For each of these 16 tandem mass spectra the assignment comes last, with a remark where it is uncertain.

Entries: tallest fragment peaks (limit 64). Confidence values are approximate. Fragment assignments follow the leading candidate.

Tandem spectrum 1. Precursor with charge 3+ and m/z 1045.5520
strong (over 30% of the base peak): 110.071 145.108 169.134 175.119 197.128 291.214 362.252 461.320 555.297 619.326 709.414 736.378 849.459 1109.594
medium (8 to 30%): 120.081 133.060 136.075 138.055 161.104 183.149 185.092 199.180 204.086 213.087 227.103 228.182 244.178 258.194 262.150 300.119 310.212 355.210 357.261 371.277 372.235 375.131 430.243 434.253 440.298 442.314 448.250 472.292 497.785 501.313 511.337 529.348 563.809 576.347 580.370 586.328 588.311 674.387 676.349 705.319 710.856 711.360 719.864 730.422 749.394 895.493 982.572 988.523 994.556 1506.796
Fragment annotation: {"291.214": "y1", "555.297": "b6^2+", "145.108": "whole tag", "197.128": "PV internal", "1109.594": "b6", "362.252": "y2", "169.134": "PV-CO internal", "619.326": "b7^2+", "849.459": "y6", "736.378": "y5", "461.320": "y3", "709.414": "b3", "676.349": "b8^2+", "711.360": "b9-H2O^2+ M+1", "136.075": "immonium Y", "710.856": "b9-H2O^2+", "895.493": "b4", "719.864": "b9^2+", "310.212": "PVL internal", "994.556": "b5", "580.370": "b2", "448.250": "b4^2+", "497.785": "b5^2+", "185.092": "SP internal", "576.347": "y4", "375.131": "C(cam)DV internal", "213.087": "DP internal", "355.210": "b3^2+"}
Top hit: (itraq4)-YK(itraq4)EWVDQNSPVLLNDPVLC(cam)DVAK(itraq4)
Chance of being right: 99%

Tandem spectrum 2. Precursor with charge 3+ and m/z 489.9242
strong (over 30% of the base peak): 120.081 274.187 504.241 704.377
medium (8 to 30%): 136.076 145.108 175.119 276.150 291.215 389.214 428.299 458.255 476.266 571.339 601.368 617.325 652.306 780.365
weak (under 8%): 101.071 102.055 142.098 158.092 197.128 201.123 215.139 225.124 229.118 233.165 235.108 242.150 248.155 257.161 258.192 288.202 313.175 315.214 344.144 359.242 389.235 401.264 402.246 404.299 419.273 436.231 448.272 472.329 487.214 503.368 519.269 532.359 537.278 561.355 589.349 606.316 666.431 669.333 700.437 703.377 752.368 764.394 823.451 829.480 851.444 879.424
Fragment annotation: {"274.187": "y2", "704.377": "b5", "120.081": "immonium F", "504.241": "y4", "458.255": "b3-H2O", "617.325": "y5", "175.119": "y1", "476.266": "b3", "276.150": "b1", "145.108": "whole tag", "389.214": "y3", "571.339": "b4-H2O", "764.394": "y6", "389.235": "b2", "257.161": "y2-NH3", "589.349": "b4", "158.092": "y1-NH3", "879.424": "y7", "248.155": "a1", "229.118": "LD internal", "561.355": "a4", "851.444": "b6", "823.451": "a6", "201.123": "LS internal", "344.144": "LDD internal", "448.272": "a3", "487.214": "y4-NH3"}
Top hit: (itraq4)-MLSLDFLDDVR
Chance of being right: 99%

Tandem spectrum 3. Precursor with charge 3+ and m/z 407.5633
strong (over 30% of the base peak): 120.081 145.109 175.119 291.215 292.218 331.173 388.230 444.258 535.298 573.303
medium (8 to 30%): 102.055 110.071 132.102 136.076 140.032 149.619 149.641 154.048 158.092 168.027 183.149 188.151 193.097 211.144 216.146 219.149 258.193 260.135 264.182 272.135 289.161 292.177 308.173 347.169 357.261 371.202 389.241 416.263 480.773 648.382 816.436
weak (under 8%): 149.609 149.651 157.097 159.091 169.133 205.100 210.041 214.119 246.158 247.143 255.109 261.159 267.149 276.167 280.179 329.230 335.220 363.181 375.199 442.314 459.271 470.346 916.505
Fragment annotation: {"331.173": "b2", "120.081": "immonium F", "175.119": "y1", "145.109": "whole tag", "535.298": "y4", "573.303": "b4", "388.230": "y3", "444.258": "b3", "289.161": "y2", "272.135": "y2-NH3", "102.055": "immonium E", "158.092": "y1-NH3", "216.146": "b1", "219.149": "FV-CO internal", "188.151": "a1", "416.263": "a3", "648.382": "y5", "371.202": "y3-NH3", "214.119": "VN internal", "261.159": "LF internal", "247.143": "FV internal"}
Top hit: (itraq4)-ADIELFVNR
Chance of being right: 99%

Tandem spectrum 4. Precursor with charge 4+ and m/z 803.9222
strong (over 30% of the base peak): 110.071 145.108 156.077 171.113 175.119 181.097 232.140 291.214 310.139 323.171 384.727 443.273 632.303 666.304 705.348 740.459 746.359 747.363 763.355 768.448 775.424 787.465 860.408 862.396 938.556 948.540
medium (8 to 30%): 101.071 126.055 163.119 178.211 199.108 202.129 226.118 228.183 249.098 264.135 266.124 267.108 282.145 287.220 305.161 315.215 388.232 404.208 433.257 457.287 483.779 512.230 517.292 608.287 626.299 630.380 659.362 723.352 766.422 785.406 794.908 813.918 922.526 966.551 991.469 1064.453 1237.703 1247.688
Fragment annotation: {"860.408": "y8", "768.448": "b6", "156.077": "y1", "740.459": "a6", "110.071": "immonium H", "323.171": "PPQ internal", "938.556": "a8", "632.303": "PPQPPD internal", "763.355": "y7", "145.108": "whole tag", "310.139": "PPD internal", "948.540": "b8-H2O", "384.727": "b6^2+", "666.304": "y6", "766.422": "PPDPSK(itraq4) internal", "457.287": "PSK(itraq4) internal", "966.551": "b8", "267.108": "y2-NH3", "512.230": "y4", "433.257": "b7^2+", "266.124": "y2-H2O", "483.779": "b8^2+", "1247.688": "b11-H2O", "608.287": "PPGPMQ internal", "101.071": "immonium Q"}
Top hit: (itraq4)-RPTTPAPTPTTPPQPPDPSK(itraq4)PPPGPMQH
Chance of being right: 90%

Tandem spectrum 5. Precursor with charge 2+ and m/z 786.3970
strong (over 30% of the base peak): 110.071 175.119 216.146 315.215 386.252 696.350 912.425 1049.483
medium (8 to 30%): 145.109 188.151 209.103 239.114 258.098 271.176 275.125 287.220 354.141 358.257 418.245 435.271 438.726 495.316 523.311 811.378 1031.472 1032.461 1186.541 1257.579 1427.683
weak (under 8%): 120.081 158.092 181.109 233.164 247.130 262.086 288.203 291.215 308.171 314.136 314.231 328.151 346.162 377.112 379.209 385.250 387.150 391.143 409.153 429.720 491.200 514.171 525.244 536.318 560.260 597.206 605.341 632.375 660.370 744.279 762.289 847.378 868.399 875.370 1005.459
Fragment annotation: {"386.252": "b3", "696.350": "y5", "315.215": "b2", "216.146": "b1", "1049.483": "y8", "110.071": "immonium H", "912.425": "y7", "175.119": "y1", "188.151": "a1", "495.316": "a4", "1186.541": "y9", "523.311": "b4", "275.125": "HH internal", "287.220": "a2", "145.109": "whole tag", "811.378": "y6", "239.114": "HT internal", "358.257": "a3", "1257.579": "y10", "209.103": "AH internal", "1032.461": "y8-NH3", "354.141": "HTD internal", "438.726": "b7^2+", "271.176": "y2-NH3", "435.271": "y3", "418.245": "y3-NH3", "1031.472": "y8-H2O", "536.318": "y4", "247.130": "HH-CO internal", "120.081": "immonium F", "181.109": "AH-CO internal", "409.153": "C(cam)TF internal", "391.143": "C(cam)TF-H2O internal", "288.203": "y2", "262.086": "C(cam)T internal", "158.092": "y1-NH3", "308.171": "VAH internal", "514.171": "HTDC(cam) internal", "560.260": "b9-H2O^2+", "377.112": "TDC(cam) internal", "429.720": "b7-H2O^2+", "632.375": "a5", "346.162": "AHH internal", "491.200": "HHTD internal", "660.370": "b5", "525.244": "y8^2+"}
Top hit: (itraq4)-AVAHHTDC(cam)TFIR
Chance of being right: 99%

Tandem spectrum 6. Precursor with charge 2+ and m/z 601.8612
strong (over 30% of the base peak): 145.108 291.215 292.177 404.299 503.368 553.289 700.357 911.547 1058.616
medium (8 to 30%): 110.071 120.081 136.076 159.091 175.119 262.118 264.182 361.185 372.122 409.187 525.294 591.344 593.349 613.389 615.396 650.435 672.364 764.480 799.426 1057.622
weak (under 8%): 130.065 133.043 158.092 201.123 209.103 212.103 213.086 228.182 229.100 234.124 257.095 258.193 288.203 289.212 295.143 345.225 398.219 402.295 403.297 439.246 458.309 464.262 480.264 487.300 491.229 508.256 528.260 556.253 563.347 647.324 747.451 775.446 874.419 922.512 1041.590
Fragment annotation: {"291.215": "y1", "404.299": "y2", "145.108": "whole tag", "911.547": "y6", "503.368": "y3", "553.289": "b3", "700.357": "b4", "292.177": "b1", "120.081": "immonium F", "650.435": "y4", "409.187": "FNF internal", "764.480": "y5", "672.364": "a4", "262.118": "FN internal", "264.182": "a1", "799.426": "b5", "593.349": "prec-NH3^2+", "361.185": "NFV internal", "525.294": "a3", "439.246": "b2", "234.124": "FN-CO internal", "508.256": "FNFV internal", "747.451": "y5-NH3"}
Top hit: (itraq4)-FFNFVLK(itraq4)
Chance of being right: 99%

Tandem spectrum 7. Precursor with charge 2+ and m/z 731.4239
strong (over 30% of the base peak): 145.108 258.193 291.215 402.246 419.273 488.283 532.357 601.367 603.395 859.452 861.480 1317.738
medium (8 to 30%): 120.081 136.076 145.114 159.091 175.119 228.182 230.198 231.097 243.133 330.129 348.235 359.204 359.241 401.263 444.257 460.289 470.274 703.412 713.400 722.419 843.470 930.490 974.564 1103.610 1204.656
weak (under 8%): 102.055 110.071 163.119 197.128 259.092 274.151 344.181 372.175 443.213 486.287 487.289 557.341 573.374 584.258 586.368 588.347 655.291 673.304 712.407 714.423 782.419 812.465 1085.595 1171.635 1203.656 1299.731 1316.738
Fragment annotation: {"291.215": "y1", "488.283": "b3", "145.108": "whole tag", "402.246": "y2-NH3", "532.357": "y3", "603.395": "y4", "258.193": "b1", "419.273": "y2", "601.367": "b4", "861.480": "y6", "859.452": "b6", "1204.656": "y9", "930.490": "b7", "974.564": "y7", "401.263": "y2-H2O", "230.198": "a1", "1103.610": "y8", "470.274": "b3-H2O", "460.289": "a3", "243.133": "EL internal", "359.241": "b2", "722.419": "prec-H2O^2+", "231.097": "TE internal", "330.129": "EEA internal", "843.470": "y6-H2O", "573.374": "a4", "443.213": "LEEA internal", "344.181": "TEL internal", "259.092": "EE internal", "714.423": "y5-H2O", "372.175": "ELE internal", "1085.595": "y8-H2O", "1171.635": "b9", "586.368": "y4-NH3", "102.055": "immonium E"}
Top hit: (itraq4)-LTELEEALQK(itraq4)
Chance of being right: 99%

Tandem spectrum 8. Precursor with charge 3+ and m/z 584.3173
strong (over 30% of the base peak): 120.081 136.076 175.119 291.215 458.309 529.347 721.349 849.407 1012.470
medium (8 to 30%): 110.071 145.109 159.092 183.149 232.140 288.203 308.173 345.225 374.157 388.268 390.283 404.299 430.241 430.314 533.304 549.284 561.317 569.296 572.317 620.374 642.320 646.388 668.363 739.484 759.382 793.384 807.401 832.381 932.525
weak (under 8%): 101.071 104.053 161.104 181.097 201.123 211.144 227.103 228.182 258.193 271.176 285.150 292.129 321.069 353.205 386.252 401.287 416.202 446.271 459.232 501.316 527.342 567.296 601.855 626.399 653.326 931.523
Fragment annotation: {"529.347": "b4", "136.076": "immonium Y", "458.309": "b3", "721.349": "y5", "849.407": "y6", "175.119": "y1", "1012.470": "y7", "345.225": "b2", "145.109": "whole tag", "832.381": "y6-NH3", "561.317": "y4", "739.484": "b6", "288.203": "y2", "430.314": "a3", "183.149": "PL-CO internal", "232.140": "b1", "271.176": "y2-NH3", "626.399": "b5", "321.069": "C(cam)C(cam) internal", "211.144": "PL internal", "401.287": "y3", "101.071": "immonium Q", "292.129": "YQ internal"}
Top hit: (itraq4)-SILAPLYQC(cam)C(cam)IIR
Chance of being right: 99%

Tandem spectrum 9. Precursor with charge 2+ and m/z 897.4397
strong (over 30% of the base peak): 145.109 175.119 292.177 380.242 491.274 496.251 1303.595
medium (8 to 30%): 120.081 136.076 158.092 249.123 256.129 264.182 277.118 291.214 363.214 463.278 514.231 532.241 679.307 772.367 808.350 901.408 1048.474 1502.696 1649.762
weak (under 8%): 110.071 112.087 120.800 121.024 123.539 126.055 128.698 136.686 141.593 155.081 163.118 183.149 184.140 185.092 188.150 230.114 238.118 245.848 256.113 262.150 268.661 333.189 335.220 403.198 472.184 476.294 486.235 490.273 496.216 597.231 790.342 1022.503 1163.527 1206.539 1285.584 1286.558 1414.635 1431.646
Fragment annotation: {"1303.595": "y11", "145.109": "whole tag", "491.274": "b3", "292.177": "b1", "175.119": "y1", "496.251": "y4", "463.278": "a3", "772.367": "y6", "363.214": "b2", "277.118": "FE internal", "120.081": "immonium F", "1502.696": "y13", "264.182": "a1", "136.076": "immonium Y", "532.241": "PGTFE internal", "256.129": "PGT internal", "1048.474": "y8", "249.123": "TF internal", "679.307": "PGTFEF internal", "158.092": "y1-NH3", "901.408": "y7", "333.189": "y3", "1206.539": "y10", "1414.635": "y12-NH3", "335.220": "a2", "1286.558": "y11-NH3", "1285.584": "y11-H2O", "1022.503": "b8", "238.118": "PGT-H2O internal", "1431.646": "y12", "403.198": "PGTF internal", "262.150": "y2", "155.081": "PG internal", "112.087": "immonium R-NH3"}
Top hit: (itraq4)-FAQPGTFEFEYASR
Chance of being right: 90%

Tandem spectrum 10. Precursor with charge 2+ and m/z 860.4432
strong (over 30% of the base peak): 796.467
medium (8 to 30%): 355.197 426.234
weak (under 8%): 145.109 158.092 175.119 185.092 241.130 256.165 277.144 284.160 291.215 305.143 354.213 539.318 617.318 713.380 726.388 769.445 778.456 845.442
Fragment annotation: {"175.119": "y1", "305.143": "b1", "145.109": "whole tag", "617.318": "b4", "158.092": "y1-NH3", "277.144": "a1"}
Top hit: (itraq4)-C(cam)IAQMVNSQAANIR
Chance of being right: 60%

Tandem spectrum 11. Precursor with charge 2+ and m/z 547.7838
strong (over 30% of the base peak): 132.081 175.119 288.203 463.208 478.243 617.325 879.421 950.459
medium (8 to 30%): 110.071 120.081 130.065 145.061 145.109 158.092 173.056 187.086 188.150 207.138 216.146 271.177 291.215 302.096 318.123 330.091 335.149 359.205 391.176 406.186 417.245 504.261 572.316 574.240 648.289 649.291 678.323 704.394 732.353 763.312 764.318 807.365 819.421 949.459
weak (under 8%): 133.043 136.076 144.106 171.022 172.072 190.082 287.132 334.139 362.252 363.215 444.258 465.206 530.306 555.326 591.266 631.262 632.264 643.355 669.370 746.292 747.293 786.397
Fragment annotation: {"175.119": "y1", "617.325": "y5", "288.203": "y2", "478.243": "b3", "879.421": "y7", "145.109": "whole tag", "158.092": "y1-NH3", "678.323": "b5", "807.365": "b6", "732.353": "y6", "216.146": "b1", "188.150": "a1", "417.245": "y3", "271.177": "y2-NH3", "120.081": "immonium F", "334.139": "FDA internal", "363.215": "b2"}
Top hit: (itraq4)-AFDAEELR
Chance of being right: 99%

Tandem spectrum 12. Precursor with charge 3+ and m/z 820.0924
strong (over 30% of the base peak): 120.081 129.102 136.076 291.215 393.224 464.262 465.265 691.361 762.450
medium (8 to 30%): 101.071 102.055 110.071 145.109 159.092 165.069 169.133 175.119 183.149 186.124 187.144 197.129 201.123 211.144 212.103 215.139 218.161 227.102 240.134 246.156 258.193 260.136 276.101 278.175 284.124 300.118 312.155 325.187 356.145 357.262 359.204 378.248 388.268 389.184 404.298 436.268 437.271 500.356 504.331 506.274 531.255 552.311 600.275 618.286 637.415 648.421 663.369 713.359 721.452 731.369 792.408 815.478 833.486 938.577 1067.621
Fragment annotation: {"291.215": "y1", "136.076": "immonium Y", "120.081": "immonium F", "762.450": "y6", "145.109": "whole tag", "552.311": "y4", "713.359": "b6-H2O", "600.275": "b5-H2O", "731.369": "b6", "618.286": "b5", "284.124": "PGE internal", "260.136": "b1", "531.255": "b4", "833.486": "y7", "378.248": "y2", "815.478": "y7-H2O", "102.055": "immonium E"}
Top hit: (itraq4)-DDGVSIPGEYTSFLAPISSSK(itraq4)
Chance of being right: 90%

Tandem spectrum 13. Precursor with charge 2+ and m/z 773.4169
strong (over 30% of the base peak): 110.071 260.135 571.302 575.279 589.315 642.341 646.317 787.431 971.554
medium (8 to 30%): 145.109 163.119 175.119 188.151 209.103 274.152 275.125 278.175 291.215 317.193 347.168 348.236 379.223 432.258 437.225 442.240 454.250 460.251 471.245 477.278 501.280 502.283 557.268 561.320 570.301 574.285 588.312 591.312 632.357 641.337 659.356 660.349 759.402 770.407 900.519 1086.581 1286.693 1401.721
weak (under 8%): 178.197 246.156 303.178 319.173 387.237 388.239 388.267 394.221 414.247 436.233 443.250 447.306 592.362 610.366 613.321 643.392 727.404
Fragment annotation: {"575.279": "b4", "787.431": "y7", "646.317": "b5", "971.554": "y9", "110.071": "immonium H", "260.135": "b1", "175.119": "y1", "145.109": "whole tag", "347.168": "b2", "432.258": "a3", "1086.581": "y10", "437.225": "y4-NH3", "275.125": "HH internal", "317.193": "y3", "460.251": "b3", "759.402": "b6", "591.312": "y5", "471.245": "PVHH internal", "770.407": "y7-NH3", "1286.693": "y12", "900.519": "y8", "209.103": "HA internal", "574.285": "y5-NH3", "454.250": "y4", "557.268": "b4-H2O", "442.240": "b3-H2O", "246.156": "y2", "613.321": "PVHHAA internal", "394.221": "y7^2+", "319.173": "a2"}
Top hit: (itraq4)-DSLDALPVHHAAR
Chance of being right: 99%

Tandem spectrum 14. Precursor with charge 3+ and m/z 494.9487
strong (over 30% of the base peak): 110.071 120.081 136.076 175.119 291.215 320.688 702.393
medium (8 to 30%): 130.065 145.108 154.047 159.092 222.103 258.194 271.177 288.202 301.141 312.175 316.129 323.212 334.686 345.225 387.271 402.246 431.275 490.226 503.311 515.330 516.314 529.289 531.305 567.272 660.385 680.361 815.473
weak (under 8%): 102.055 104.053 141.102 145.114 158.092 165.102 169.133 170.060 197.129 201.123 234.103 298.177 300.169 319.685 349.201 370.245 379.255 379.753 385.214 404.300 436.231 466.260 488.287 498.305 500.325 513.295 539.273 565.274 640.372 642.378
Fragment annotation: {"702.393": "y5", "175.119": "y1", "110.071": "immonium H", "159.092": "immonium W", "516.314": "y4", "145.108": "whole tag", "815.473": "y6", "503.311": "a3", "334.686": "b4^2+", "531.305": "b3", "271.177": "y2-NH3", "258.194": "b1", "387.271": "y3", "288.202": "y2", "345.225": "b2", "102.055": "immonium E", "498.305": "y4-H2O", "370.245": "y3-NH3", "158.092": "y1-NH3", "513.295": "b3-H2O"}
Top hit: (itraq4)-LSWHLWEVLR
Chance of being right: 99%

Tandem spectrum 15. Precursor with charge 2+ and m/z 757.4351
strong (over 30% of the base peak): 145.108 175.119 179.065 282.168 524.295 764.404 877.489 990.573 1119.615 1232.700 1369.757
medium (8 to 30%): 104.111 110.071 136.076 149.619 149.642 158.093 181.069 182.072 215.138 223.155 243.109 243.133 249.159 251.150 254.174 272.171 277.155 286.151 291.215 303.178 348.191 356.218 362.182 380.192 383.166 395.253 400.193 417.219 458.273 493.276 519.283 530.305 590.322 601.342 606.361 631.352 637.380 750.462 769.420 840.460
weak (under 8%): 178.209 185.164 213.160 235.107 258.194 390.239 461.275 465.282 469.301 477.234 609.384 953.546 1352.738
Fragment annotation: {"1232.700": "y10", "524.295": "b3", "175.119": "y1", "1119.615": "y9", "145.108": "whole tag", "990.573": "y8", "877.489": "y7", "764.404": "y6", "282.168": "b1", "110.071": "immonium H", "400.193": "y3-NH3", "637.380": "b4", "601.342": "y5", "356.218": "LEI internal", "243.133": "LE internal", "136.076": "immonium Y", "395.253": "b2", "286.151": "y2-NH3", "243.109": "NQ internal", "750.462": "b5", "158.093": "y1-NH3", "277.155": "IY internal", "348.191": "IYA internal", "530.305": "y4", "519.283": "EIIY internal", "254.174": "a1", "303.178": "y2", "417.219": "y3", "215.138": "LE-CO internal", "249.159": "IY-CO internal", "609.384": "a4", "461.275": "IIYA internal", "469.301": "LEII internal", "235.107": "YA internal", "390.239": "IIY internal"}
Top hit: (itraq4)-HLEIIYAINQR
Chance of being right: 99%

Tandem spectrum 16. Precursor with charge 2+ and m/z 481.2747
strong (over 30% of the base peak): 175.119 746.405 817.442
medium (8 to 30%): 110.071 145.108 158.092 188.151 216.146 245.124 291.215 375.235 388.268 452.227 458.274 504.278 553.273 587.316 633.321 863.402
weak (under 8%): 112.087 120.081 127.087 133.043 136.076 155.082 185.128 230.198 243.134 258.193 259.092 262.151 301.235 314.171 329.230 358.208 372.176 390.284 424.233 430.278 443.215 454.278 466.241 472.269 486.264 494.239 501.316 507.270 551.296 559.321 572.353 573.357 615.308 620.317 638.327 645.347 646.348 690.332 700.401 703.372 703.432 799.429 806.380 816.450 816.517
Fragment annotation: {"175.119": "y1", "746.405": "y6", "587.316": "b4", "145.108": "whole tag", "633.321": "y5", "504.278": "y4", "216.146": "b1", "458.274": "b3", "375.235": "y3", "188.151": "a1", "158.092": "y1-NH3", "245.124": "y2-NH3", "329.230": "b2", "372.176": "LEE internal", "700.401": "b5", "472.269": "prec-H2O^2+", "259.092": "EE internal", "358.208": "y3-NH3", "243.134": "LE internal", "262.151": "y2", "112.087": "immonium R-NH3", "615.308": "y5-H2O", "301.235": "a2", "559.321": "a4", "430.278": "a3", "486.264": "y4-H2O"}
Top hit: (itraq4)-ALEELSR
Chance of being right: 50%
Also possible: (itraq4)-ALEEISR (50%)
I/L variants: identical fragment masses.

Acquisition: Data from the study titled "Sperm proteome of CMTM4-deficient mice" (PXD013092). Source organism: Mus musculus. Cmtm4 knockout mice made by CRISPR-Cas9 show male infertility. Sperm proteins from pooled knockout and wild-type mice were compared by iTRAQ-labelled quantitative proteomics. Sample conditions: material: sperm; itraq mix: Cmtm4 knockout and wild type. Digestion was done with trypsin. The experiment used Q Exactive as its mass spectrometer.